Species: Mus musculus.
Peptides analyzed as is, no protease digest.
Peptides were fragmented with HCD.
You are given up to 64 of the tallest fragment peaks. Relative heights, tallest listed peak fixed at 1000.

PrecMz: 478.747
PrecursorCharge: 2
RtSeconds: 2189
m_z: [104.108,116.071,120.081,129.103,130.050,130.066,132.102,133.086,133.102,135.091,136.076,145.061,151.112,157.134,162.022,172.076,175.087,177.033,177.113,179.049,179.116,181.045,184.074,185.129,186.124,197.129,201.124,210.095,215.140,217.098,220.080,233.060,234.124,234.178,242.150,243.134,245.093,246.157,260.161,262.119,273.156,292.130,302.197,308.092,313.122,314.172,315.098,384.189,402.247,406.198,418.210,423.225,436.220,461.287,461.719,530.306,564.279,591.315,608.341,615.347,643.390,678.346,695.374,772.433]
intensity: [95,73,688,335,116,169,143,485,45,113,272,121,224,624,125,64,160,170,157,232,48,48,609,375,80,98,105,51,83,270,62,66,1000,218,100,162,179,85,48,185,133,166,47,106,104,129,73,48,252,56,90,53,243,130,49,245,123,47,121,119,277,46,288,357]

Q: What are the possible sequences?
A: NFSGKYQL
Probability correct: 0.99

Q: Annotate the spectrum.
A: 120.081 imm. F; 132.102 y1; 136.076 imm. Y; 234.124 a2; 242.150 y2-H2O; 243.134 y2-NH3; 245.093 b2-NH3; 260.161 y2; 262.119 b2; 273.156 internal-SGK; 292.130 internal-FSG; 406.198 y3-NH3; 423.225 y3; 436.220 internal-SGKY; 591.315 y5-NH3; 608.341 y5; 678.346 y6-NH3; 695.374 y6

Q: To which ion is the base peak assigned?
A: Identity of m/z 234.124: a2 - the first 2 residues (NF), charge 1+, minus CO.